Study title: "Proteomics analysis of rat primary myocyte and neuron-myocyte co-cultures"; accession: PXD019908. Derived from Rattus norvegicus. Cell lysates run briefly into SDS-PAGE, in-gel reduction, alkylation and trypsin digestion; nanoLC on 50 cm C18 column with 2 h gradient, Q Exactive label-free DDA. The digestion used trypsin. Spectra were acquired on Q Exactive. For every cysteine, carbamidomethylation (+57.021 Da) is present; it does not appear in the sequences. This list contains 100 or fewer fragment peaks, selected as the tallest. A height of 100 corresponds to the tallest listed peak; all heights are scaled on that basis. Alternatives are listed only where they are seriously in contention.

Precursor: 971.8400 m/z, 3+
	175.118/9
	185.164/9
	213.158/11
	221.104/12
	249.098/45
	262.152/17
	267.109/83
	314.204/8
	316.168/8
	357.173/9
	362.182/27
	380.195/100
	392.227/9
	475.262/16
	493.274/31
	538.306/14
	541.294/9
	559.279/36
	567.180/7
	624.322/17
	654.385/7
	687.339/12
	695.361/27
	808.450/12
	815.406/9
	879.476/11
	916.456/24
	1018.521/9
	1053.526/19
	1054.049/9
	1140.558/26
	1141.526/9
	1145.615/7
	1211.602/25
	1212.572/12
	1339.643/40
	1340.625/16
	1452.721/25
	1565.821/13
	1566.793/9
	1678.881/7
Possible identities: {"EHLLMALAGIDALLIQASHTQQPAESR": 0.99}
Modified residues: none
Chemical formula: C126H209N37O40S
Precursor mass error: -6.7 ppm
Matched intensity: 77%
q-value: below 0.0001
From protein: Heparan sulfate proteoglycan 2 (Hspg2, F1LTJ5)
Peaks accounted for: 175.12: y1; 249.10: b2-H2O; 262.15: y2; 267.11: b2; 316.17: LMA internal; 362.18: b3-H2O; 380.20: b3; 475.26: b4-H2O; 493.27: b4; 559.28: y5; 624.32: b5; 687.34: y6; 695.36: b6; 808.45: b7; 815.41: y7; 879.48: b8; 916.46: y8; 1053.53: y9; 1140.56: y10; 1145.62: y22^2; 1339.64: y12; 1452.72: y13; 1565.82: y14; 1678.88: y15